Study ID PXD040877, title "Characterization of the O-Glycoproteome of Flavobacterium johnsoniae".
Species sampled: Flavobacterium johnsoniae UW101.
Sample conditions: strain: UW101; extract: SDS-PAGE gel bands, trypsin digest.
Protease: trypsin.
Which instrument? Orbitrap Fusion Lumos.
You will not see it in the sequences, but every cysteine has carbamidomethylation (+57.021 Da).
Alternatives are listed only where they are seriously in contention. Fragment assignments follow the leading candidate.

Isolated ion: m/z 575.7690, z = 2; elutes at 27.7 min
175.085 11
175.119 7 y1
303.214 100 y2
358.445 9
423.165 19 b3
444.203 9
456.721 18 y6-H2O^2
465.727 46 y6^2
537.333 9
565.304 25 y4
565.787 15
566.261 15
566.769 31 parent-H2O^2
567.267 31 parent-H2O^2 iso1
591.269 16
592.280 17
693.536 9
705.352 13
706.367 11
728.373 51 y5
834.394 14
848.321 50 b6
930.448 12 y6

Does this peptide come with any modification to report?
Yes. Modification(s): oxidation on W3.

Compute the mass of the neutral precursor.
1149.523 Da, which is the difference m/z − 1.00728 multiplied by 2.

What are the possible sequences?
GYW(+15.99)YFDKR
Match probability: 90%
Runners-up: none